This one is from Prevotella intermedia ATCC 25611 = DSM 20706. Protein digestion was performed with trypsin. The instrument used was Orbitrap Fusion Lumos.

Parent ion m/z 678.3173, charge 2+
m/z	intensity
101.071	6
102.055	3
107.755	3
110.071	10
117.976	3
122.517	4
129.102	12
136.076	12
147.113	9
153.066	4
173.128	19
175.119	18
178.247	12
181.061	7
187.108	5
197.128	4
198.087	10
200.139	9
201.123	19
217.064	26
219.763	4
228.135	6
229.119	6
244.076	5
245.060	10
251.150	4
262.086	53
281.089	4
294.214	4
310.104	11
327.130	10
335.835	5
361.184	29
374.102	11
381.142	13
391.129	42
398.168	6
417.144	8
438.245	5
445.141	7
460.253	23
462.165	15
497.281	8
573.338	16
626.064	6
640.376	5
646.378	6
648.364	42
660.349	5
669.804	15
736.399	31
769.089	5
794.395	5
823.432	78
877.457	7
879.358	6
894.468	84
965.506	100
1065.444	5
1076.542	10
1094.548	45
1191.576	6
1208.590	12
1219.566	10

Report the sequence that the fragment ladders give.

The neutral mass is 1354.620 Da for the 2+ precursor at m/z 678.3173.

y fragments, read from the C-terminus, starting with one water and one proton (19.018):
y1 175.119: +156.101 = R
y 361.184: +186.065 = possibly W, or A + D, or E + G (order not shown)
y 460.253: +99.069 = V
y 573.338: +113.085 = L/I
y 736.399: +163.061 = Y
y 823.432: +87.033 = S
y 894.468: +71.036 = A
y 965.506: +71.038 = A
y 1094.548: +129.042 = E
y 1208.590: +114.042 = N
Going from the last y ion to the whole peptide (MH+): 147.04 = M(+15.99)

b ladder as read from the N-terminus, with a proton (1.007) as the base:
b2 262.086: +261.079 = possibly C(+57.02) + T, or M(+15.99) + N (order not shown)
b3 391.129: +129.043 = E
b4 462.165: +71.036 = A

These singly charged ions give only part of the sequence: M[Oxidation]NEAASYLV<gap 186.065>R. Read L as L or I.

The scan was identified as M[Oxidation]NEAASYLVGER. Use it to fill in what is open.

GE weighs 186.064, for the gap of 186.065.
The whole peptide comes to 1354.619 Da, against 1354.620 measured.

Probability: 0.99
Fragment ions:
y1	175.119
y3	361.184
y4	460.253
y5	573.338
y6	736.399
y7	823.432
y8	894.468
y9	965.506
y10	1094.548
y11	1208.590
b2	262.086
b3	391.129
b4	462.165
y10-H2O	1076.542
y11-NH3	1191.576
b2-CH4SO	198.087
b2-H2O	244.076
b2-NH3	245.060
b3-CH4SO	327.130
b3-NH3	374.102
b4-CH4SO	398.168
b4-NH3	445.141
b8-NH3	879.358
precursor-NH3^2+	669.804
imm E	102.055
imm Y	136.076